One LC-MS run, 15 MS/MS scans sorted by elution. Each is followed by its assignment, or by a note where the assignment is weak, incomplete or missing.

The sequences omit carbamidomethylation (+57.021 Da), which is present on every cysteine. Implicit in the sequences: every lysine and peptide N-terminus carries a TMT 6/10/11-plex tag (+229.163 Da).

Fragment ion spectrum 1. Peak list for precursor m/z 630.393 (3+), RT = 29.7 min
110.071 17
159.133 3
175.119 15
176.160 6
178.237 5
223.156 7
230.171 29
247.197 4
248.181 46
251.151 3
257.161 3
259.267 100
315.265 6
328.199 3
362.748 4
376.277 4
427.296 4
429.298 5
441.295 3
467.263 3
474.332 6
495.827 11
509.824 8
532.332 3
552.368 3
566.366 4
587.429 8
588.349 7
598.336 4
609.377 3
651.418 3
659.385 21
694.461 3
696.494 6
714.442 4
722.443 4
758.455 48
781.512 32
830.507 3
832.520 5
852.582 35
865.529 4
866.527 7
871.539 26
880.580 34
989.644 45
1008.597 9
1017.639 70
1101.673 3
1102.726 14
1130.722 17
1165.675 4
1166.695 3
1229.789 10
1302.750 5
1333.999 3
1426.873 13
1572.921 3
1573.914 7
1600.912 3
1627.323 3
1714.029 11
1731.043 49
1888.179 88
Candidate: KHGVHIVAGSVAVR as its M+1 isotope, probability 0.99
Protein: 2-oxoglutaramate amidase (mtnU, O31664)
Fragment matches: 175.119: y1, 588.349: y6, 659.385: y7, 758.455: y8, 871.539: y9, 1008.597: y10, 587.429: b1, 362.748: b2²⁺, 781.512: b3, 880.580: b4, 1017.639: b5, 1130.722: b6, 1229.789: b7, 257.161: y2-NH3, 328.199: y3-NH3, 1426.873: b10-H2O, 696.494: a2, 852.582: a4, 989.644: a5, 1102.726: a6, 1888.179: prec, 110.071: imm H, 230.171: intact tag

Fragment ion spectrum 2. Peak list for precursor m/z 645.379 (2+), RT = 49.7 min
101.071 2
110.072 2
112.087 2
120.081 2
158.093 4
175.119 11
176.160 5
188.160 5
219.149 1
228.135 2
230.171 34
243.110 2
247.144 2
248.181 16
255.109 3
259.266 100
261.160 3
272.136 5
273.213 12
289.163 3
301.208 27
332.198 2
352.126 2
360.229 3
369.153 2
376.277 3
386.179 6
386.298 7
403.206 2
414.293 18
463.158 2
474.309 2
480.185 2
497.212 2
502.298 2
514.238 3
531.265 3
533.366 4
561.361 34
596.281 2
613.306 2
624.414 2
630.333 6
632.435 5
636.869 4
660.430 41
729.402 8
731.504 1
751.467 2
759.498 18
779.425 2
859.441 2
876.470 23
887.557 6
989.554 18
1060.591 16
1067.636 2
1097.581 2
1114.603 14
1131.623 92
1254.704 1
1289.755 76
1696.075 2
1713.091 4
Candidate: AIFVVQNNR, probability 0.99
Protein: Pyruvate dehydrogenase E1 component subunit alpha (pdhA, P21881)
Specificity: one end was not made by the enzyme
Fragment matches: 175.119: y1, 289.163: y2, 403.206: y3, 531.265: y4, 630.333: y5, 729.402: y6, 876.470: y7, 989.554: y8, 301.208: b1, 414.293: b2, 561.361: b3, 660.430: b4, 759.498: b5, 887.557: b6, 158.093: y1-NH3, 272.136: y2-NH3, 386.179: y3-NH3, 514.238: y4-NH3, 613.306: y5-NH3, 859.441: y7-NH3, 273.213: a1, 386.298: a2, 533.366: a3, 632.435: a4, 731.504: a5, 636.869: prec-NH3²⁺, 1289.755: prec, 360.229: int(IFV), 101.071: imm Q, 112.087: imm R-NH3, 120.081: imm F, 230.171: intact tag

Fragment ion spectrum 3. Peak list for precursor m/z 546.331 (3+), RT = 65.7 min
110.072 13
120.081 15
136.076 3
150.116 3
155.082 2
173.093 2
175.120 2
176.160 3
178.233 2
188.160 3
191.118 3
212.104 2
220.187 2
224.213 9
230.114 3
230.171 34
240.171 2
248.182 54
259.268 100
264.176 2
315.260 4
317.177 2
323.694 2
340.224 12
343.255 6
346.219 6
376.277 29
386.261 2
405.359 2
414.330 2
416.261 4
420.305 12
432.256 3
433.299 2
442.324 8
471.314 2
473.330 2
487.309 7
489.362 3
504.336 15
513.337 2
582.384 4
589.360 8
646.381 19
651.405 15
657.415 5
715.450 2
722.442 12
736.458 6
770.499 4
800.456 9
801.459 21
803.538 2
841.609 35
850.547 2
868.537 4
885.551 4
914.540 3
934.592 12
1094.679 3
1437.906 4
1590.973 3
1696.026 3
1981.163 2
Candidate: IVM[+15.9949]GPGIAFQK as its M+2 isotope, probability 0.99
Protein: SacPA operon antiterminator (sacT, P26212)
Fragment matches: 376.277: y1, 504.336: y2, 651.405: y3, 722.442: y4, 343.255: b1, 442.324: b2, 589.360: b3, 646.381: b4, 800.456: b6, 487.309: y2-NH3, 582.384: b4-CH4SO, 736.458: b6-CH4SO, 315.260: a1, 414.330: a2, 212.104: int(GPG), 120.081: imm F, 230.171: intact tag, 801.459: b6 isotope

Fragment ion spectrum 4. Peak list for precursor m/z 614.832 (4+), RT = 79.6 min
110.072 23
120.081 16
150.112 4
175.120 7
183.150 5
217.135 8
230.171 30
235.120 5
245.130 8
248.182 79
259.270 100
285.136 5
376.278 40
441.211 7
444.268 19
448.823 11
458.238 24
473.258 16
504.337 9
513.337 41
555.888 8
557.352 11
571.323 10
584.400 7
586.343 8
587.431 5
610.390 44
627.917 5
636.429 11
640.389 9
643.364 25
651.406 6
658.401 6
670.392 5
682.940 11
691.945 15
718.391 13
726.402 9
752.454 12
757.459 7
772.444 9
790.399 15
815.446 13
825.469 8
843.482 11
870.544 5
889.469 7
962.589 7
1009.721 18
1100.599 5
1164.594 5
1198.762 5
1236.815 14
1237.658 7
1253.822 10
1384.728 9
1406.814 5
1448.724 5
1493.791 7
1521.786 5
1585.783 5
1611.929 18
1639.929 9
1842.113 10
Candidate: ENIGM[+15.9949]VFQHFHLFPHK as its M+1 isotope, probability 0.99
Protein: Arginine transport ATP-binding protein ArtM (artM, P54537)
Fragment matches: 376.278: y1, 513.337: y2, 610.390: y3, 757.459: y4, 870.544: y5, 473.258: b2, 586.343: b3, 643.364: b4, 790.399: b5, 889.469: b6, 1164.594: b8, 1448.724: b10, 1585.783: b11, 726.402: b5-CH4SO, 825.469: b6-CH4SO, 1100.599: b8-CH4SO, 1237.658: b9-CH4SO, 1384.728: b10-CH4SO, 1521.786: b11-CH4SO, 110.072: imm H, 120.081: imm F, 230.171: intact tag

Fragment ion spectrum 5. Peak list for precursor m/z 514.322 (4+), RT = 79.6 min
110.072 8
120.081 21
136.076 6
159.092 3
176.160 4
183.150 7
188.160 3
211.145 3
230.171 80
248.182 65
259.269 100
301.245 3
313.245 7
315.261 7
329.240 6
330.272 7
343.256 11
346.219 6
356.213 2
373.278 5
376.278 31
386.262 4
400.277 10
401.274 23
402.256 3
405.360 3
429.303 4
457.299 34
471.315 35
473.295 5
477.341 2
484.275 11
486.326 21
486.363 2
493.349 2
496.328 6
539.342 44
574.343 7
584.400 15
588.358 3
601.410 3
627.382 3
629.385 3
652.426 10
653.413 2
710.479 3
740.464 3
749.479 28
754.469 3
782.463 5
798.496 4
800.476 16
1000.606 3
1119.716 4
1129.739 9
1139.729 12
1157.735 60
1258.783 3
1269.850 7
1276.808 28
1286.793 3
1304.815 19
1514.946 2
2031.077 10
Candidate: VAALTDKFPLYK as its M+1 isotope, probability 0.99
Protein: Serine hydroxymethyltransferase (glyA, P39148)
Fragment matches: 376.278: y1, 539.342: y2, 652.426: y3, 749.479: y4, 329.240: b1, 400.277: b2, 471.315: b3, 584.400: b4, 800.476: b6, 1157.735: b7, 1304.815: b8, 1514.946: b10, 782.463: b6-H2O, 1139.729: b7-H2O, 1286.793: b8-H2O, 301.245: a1, 1129.739: a7, 1276.808: a8, 574.343: int(TDK), 120.081: imm F, 136.076: imm Y, 230.171: intact tag

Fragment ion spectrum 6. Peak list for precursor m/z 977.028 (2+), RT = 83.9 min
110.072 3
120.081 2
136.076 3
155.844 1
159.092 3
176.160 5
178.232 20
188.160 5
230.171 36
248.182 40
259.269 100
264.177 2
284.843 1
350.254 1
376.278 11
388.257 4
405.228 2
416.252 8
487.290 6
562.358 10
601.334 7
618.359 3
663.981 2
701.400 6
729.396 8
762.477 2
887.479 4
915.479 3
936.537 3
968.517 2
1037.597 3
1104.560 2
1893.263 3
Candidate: WANQWTSSSLWK as its M+1 isotope, probability 0.99
Protein: Probable siderophore-binding lipoprotein YfiY (yfiY, O31567)
Fragment matches: 376.278: y1, 562.358: y2, 762.477: y4, 936.537: y6, 1037.597: y7, 416.252: b1, 487.290: b2, 601.334: b3, 729.396: b4, 915.479: b5, 388.257: a1, 701.400: a4, 887.479: a5, 159.092: imm W, 230.171: intact tag

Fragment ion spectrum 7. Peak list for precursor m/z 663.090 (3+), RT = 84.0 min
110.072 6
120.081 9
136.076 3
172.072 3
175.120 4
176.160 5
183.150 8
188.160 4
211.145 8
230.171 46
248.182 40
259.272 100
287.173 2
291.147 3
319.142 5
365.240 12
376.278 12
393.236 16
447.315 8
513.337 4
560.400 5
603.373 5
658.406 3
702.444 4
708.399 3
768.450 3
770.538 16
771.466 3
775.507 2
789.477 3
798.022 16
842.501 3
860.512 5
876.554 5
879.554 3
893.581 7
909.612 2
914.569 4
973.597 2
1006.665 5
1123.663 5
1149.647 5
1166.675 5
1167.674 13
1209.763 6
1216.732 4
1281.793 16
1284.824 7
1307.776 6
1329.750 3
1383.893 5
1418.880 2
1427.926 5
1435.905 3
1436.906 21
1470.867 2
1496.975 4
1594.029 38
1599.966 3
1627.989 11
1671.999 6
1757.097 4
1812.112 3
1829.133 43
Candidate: YPLVSALSRPLIAK as its M+1 isotope, probability 0.99
Protein: Argininosuccinate synthase (argG, O34347)
Fragment matches: 376.278: y1, 447.315: y2, 560.400: y3, 770.538: y5, 1284.824: y10, 1383.893: y11, 1496.975: y12, 1594.029: y13, 393.236: b1, 603.373: b3, 702.444: b4, 789.477: b5, 860.512: b6, 973.597: b7, 1216.732: b9, 909.612: y6-NH3, 771.466: b5-H2O, 842.501: b6-H2O, 365.240: a1, 136.076: imm Y, 230.171: intact tag

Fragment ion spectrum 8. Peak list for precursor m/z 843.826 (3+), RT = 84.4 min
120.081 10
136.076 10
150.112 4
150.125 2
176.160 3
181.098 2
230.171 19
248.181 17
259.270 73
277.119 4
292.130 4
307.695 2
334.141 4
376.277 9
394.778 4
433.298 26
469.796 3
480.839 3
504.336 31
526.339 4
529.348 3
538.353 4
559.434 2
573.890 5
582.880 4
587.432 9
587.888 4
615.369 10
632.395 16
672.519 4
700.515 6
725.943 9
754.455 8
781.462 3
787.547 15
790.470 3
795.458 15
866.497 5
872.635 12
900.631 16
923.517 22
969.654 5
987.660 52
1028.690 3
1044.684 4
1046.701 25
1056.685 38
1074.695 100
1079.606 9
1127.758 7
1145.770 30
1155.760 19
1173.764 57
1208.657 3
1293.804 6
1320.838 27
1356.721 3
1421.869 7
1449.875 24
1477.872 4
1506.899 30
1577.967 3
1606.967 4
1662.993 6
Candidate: KISLSSVFEGVGAYQAGK as its M+1 isotope, probability 0.99
Protein: Dihydroxy-acid dehydratase (ilvD, P51785)
Fragment matches: 376.277: y1, 433.298: y2, 504.336: y3, 632.395: y4, 795.458: y5, 866.497: y6, 923.517: y7, 1079.606: y9, 1208.657: y10, 587.432: b1, 700.515: b2, 787.547: b3, 900.631: b4, 987.660: b5, 1074.695: b6, 1173.764: b7, 1320.838: b8, 1449.875: b9, 1506.899: b10, 1662.993: b12, 615.369: y4-NH3, 969.654: b5-H2O, 1056.685: b6-H2O, 1155.760: b7-H2O, 559.434: a1, 672.519: a2, 872.635: a4, 1046.701: a6, 1145.770: a7, 277.119: int(FE), 292.130: int(YQ), 334.141: int(FEG), 120.081: imm F, 136.076: imm Y, 230.171: intact tag

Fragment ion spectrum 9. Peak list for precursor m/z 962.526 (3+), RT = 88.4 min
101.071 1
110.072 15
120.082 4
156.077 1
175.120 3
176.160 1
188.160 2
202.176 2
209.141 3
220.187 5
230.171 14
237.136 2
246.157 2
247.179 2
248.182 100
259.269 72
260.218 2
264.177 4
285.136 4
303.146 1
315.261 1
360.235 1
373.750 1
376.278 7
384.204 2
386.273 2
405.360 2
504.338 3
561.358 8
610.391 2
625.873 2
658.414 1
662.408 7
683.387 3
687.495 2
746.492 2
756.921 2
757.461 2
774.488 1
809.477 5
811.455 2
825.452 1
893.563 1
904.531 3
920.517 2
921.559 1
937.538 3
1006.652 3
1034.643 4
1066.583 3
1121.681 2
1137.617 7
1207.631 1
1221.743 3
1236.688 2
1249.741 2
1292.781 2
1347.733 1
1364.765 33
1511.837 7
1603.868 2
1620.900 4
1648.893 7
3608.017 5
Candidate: RIQFFLSQN[+0.9840]FHVAEQFTGQK as its M+1 isotope, probability 0.85
Protein: ATP synthase subunit beta (atpD, P37809)
Fragment matches: 376.278: y1, 504.338: y2, 561.358: y3, 662.408: y4, 809.477: y5, 937.538: y6, 1066.583: y7, 1137.617: y8, 1236.688: y9, 386.273: b1, 774.488: b4, 921.559: b5, 1034.643: b6, 1121.681: b7, 1249.741: b8, 1364.765: b9, 1511.837: b10, 1648.893: b11, 920.517: y6-NH3, 610.391: b3-NH3, 757.461: b4-NH3, 904.531: b5-NH3, 1347.733: b9-NH3, 746.492: a4, 893.563: a5, 1006.652: a6, 1221.743: a8, 1620.900: a11, 384.204: int(FHV), 101.071: imm Q, 110.072: imm H, 120.082: imm F, 230.171: intact tag

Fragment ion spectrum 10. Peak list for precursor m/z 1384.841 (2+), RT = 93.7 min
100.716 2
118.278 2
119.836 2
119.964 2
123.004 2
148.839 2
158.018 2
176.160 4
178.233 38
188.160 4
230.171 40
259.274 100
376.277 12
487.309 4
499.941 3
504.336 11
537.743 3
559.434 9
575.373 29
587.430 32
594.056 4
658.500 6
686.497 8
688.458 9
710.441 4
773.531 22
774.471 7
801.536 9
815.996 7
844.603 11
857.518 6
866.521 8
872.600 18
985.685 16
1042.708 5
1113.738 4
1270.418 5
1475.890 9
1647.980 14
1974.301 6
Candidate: KVSVIGAGFTGATTAFLIAQK as its M+1 isotope, probability 0.99
Protein: Malate dehydrogenase (mdh, P49814)
Fragment matches: 376.277: y1, 504.336: y2, 575.373: y3, 688.458: y4, 801.536: y5, 587.430: b1, 686.497: b2, 773.531: b3, 872.600: b4, 985.685: b5, 1042.708: b6, 1113.738: b7, 1647.980: b13, 487.309: y2-NH3, 559.434: a1, 658.500: a2, 844.603: a4, 230.171: intact tag

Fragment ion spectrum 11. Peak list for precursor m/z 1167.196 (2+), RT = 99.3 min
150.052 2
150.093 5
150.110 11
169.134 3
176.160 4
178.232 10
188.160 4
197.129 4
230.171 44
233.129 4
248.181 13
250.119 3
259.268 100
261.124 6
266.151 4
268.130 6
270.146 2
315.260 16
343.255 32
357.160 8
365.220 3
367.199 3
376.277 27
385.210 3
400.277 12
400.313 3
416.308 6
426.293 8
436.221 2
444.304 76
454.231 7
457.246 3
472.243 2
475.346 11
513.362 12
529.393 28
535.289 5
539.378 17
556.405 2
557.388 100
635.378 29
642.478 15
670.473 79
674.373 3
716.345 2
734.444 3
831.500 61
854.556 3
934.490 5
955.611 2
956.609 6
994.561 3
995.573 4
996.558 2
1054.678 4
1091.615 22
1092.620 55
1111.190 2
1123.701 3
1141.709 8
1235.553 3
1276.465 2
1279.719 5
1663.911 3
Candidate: LTLLPSTVSVPYPVCVK as its M+2 isotope, probability 0.99
Protein: 6-phosphogluconolactonase (pgl, O34499)
Fragment matches: 376.277: y1, 475.346: y2, 635.378: y3, 734.444: y4, 831.500: y5, 994.561: y6, 1091.615: y7, 343.255: b1, 444.304: b2, 557.388: b3, 670.473: b4, 854.556: b6, 955.611: b7, 1054.678: b8, 1141.709: b9, 426.293: b2-H2O, 539.378: b3-H2O, 1123.701: b9-H2O, 315.260: a1, 416.308: a2, 529.393: a3, 642.478: a4, 169.134: int(VP-CO), 197.129: int(VP), 233.129: int(PY-CO), 261.124: int(PY), 357.160: int(PVC), 385.210: int(PSTV), 457.246: int(VPYP), 472.243: int(PSTVS), 716.345: int(PYPVCV), 230.171: intact tag, 956.609: b7 isotope, 995.573: y6 isotope, 1092.620: y7 isotope

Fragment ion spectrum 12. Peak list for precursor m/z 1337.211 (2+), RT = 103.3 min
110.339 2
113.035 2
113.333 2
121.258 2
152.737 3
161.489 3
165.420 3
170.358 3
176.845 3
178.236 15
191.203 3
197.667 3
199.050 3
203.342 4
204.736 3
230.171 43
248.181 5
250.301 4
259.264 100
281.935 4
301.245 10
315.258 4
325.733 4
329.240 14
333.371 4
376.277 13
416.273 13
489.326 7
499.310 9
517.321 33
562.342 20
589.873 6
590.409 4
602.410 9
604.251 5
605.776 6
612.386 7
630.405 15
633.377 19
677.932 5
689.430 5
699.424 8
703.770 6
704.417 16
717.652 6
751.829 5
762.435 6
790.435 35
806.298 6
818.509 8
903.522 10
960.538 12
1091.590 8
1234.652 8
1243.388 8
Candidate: VSTICIGMAASM[+15.9949]GAFLLAAGEK as its M+1 isotope, probability 0.90 or VSTICIGM[+15.9949]AASMGAFLLAAGEK as its M+1 isotope, probability 0.05
Protein: ATP-dependent Clp protease proteolytic subunit (clpP, P80244)
Fragment matches for the first candidate: 376.277: y1, 562.342: y3, 633.377: y4, 704.417: y5, 329.240: b1, 416.273: b2, 517.321: b3, 630.405: b4, 790.435: b5, 903.522: b6, 960.538: b7, 1091.590: b8, 499.310: b3-H2O, 301.245: a1, 489.326: a3, 602.410: a4, 230.171: intact tag

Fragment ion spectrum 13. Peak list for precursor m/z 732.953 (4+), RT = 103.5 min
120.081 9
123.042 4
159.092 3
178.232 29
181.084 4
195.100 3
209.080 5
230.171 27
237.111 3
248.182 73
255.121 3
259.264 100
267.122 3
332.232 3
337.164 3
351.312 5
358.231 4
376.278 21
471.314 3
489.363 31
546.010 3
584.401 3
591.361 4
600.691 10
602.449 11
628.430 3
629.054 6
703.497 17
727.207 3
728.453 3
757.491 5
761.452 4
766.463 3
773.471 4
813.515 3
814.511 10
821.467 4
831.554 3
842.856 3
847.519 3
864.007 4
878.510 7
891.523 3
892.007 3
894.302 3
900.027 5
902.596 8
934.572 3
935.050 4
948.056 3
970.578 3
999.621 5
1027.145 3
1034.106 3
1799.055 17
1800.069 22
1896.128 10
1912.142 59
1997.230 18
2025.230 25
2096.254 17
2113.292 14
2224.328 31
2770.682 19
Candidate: QILTENRDKLELIAQTLLK as its M+2 isotope, probability 0.99
Protein: ATP-dependent zinc metalloprotease FtsH (ftsH, P37476)
Fragment matches: 376.278: y1, 489.363: y2, 602.449: y3, 703.497: y4, 831.554: y5, 902.596: y6, 2113.292: y14, 358.231: b1, 471.314: b2, 584.401: b3, 1799.055: b11, 900.027: b11²⁺, 1912.142: b12, 2025.230: b13, 2096.254: b14, 2224.328: b15, 891.523: b11-NH3²⁺, 948.056: b12-NH3²⁺, 1997.230: a13, 230.171: intact tag, 1800.069: b11 isotope

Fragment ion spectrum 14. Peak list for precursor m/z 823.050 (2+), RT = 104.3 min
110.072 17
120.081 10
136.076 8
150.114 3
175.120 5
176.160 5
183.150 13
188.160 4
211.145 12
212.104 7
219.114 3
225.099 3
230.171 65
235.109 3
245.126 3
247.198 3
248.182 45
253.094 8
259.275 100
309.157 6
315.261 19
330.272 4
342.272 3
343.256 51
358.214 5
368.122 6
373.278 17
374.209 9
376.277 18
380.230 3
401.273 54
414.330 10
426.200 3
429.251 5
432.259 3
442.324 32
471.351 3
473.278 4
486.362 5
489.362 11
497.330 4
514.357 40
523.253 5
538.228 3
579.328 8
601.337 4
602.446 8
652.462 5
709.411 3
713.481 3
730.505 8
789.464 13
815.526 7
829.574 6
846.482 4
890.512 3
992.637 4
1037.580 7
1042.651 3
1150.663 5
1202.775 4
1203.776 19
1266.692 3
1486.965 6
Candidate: LVPLYVQLLK as its M+1 isotope, probability 0.99
Protein: 5-methyltetrahydropteroyltriglutamate--homocysteine methyltransferase (metE, P80877)
Fragment matches: 376.277: y1, 489.362: y2, 602.446: y3, 730.505: y4, 829.574: y5, 992.637: y6, 1202.775: y8, 343.256: b1, 442.324: b2, 652.462: b4, 815.526: b5, 1042.651: b7, 471.351: y2-H2O, 713.481: y4-NH3, 315.261: a1, 414.330: a2, 374.209: int(PLY), 473.278: int(VPLY), 601.337: int(PLYVQ), 136.076: imm Y, 230.171: intact tag, 1203.776: y8 isotope

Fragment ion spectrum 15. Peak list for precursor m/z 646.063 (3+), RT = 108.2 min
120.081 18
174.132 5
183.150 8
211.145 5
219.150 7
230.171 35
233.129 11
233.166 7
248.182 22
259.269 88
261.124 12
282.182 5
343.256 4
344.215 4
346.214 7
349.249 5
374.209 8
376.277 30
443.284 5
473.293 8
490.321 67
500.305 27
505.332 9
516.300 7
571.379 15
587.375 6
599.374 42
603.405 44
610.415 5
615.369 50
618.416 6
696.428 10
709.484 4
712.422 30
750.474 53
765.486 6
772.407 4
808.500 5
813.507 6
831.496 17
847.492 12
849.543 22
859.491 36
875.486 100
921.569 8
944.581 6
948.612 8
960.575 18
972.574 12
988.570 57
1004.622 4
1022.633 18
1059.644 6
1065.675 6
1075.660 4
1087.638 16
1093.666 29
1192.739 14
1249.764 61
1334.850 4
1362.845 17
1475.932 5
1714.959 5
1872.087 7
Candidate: NVGVP[+15.9949]YIVVFLNK, probability 0.70
Fragment matches: 376.277: y1, 490.321: y2, 603.405: y3, 750.474: y4, 849.543: y5, 948.612: y6, 344.215: b1, 443.284: b2, 500.305: b3, 599.374: b4, 712.422: b5, 875.486: b6, 988.570: b7, 1087.638: b8, 473.293: y2-NH3, 571.379: a4, 847.492: a6, 960.575: a7, 1059.644: a8, 346.214: int(VVF), 120.081: imm F, 230.171: intact tag

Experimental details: The origin of the sample is Bacillus subtilis PY79. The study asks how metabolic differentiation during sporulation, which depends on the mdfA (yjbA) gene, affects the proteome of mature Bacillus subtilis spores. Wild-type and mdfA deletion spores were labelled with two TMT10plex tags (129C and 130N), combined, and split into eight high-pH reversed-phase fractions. Spores lysed in 8 M urea, reduced with TCEP, alkylated with chloroacetamide, digested with LysC and trypsin, C18 desalted, TMT10plex labelled, high-pH reversed-phase fractionated into 8 fractions; nano-UPLC C18 with Orbitrap Fusion Lumos HCD data-dependent acquisition. Recorded for this sample: strain: PY79; material: mature spores; extract: high pH reversed-phase peptide fraction; fraction: 8. The peptides result from digestion with trypsin.